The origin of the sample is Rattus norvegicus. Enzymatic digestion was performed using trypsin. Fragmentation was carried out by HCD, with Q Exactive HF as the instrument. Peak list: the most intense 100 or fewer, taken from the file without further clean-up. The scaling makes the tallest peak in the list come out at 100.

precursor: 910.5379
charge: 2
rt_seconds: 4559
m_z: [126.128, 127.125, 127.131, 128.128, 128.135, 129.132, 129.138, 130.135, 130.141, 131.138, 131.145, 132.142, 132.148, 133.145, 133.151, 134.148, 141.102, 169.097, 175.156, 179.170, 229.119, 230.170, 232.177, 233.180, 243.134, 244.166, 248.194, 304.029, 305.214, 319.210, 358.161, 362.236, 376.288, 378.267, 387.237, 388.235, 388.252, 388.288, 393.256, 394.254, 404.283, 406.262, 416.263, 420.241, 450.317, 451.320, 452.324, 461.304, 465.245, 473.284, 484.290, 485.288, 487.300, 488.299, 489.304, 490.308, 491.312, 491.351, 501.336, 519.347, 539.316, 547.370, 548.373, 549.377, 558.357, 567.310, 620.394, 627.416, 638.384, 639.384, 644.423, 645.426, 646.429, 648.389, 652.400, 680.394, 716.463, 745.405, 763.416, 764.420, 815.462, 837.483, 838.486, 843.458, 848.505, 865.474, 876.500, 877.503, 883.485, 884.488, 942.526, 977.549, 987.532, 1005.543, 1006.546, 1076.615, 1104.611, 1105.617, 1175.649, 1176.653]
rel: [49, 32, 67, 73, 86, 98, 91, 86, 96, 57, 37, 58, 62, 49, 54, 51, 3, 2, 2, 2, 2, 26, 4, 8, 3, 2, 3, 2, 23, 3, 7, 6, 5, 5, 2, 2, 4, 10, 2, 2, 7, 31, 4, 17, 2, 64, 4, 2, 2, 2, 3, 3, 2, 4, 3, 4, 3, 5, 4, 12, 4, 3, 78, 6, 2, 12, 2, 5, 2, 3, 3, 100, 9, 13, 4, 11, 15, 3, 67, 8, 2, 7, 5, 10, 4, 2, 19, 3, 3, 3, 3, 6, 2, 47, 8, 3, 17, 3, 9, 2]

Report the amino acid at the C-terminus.
The residue is lysine (K).

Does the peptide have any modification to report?
Yes, the following: a TMTpro tag on the N-terminus and a TMTpro tag on K11.

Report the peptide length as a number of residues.
The peptide is 11 residues long.

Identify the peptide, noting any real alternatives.
- (+304.21)-TIEDIEVAPPK(+304.21) 0.99

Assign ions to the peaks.
126.128 (reporter ion), 127.125 (reporter ion), 127.131 (reporter ion), 128.128 (reporter ion), 128.135 (reporter ion), 129.132 (reporter ion), 129.138 (reporter ion), 130.135 (reporter ion), 130.141 (reporter ion), 131.138 (reporter ion), 131.145 (reporter ion), 132.142 (reporter ion), 132.148 (reporter ion), 133.145 (reporter ion), 133.151 (reporter ion), 134.148 (reporter ion), 141.102 (int. AP-28), 169.097 (int. AP), 229.119 (int. DI), 243.134 (int. IE), 305.214 (intact tag), 358.161 (int. IED), 378.267 (a1), 406.262 (b1), 451.320 (y1), 452.324 (y1+i), 491.351 (a2), 501.336 (b2-18), 519.347 (b2), 548.373 (y2), 549.377 (y2+i), 620.394 (a3), 627.416 (y3-18), 645.426 (y3), 646.429 (y3+i), 648.389 (b3), 716.463 (y4), 745.405 (b4-18), 763.416 (b4), 764.420 (b4+i), 848.505 (a5), 876.500 (b5), 877.503 (b5+i), 977.549 (a6), 987.532 (b6-18), 1005.543 (b6), 1006.546 (b6+i), 1076.615 (a7), 1104.611 (b7), 1105.617 (b7+i), 1175.649 (b8), 1176.653 (b8+i)

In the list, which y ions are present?
y1, y2, y3 and y4.

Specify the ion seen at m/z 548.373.
m/z 548.373 is assigned as y2, that is, the last 2 residues (PK), charge 1+.

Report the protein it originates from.
Alcohol dehydrogenase 1 (Adh1, P06757), residues 23 to 33; the same sequence is also encoded elsewhere (other genes: 2).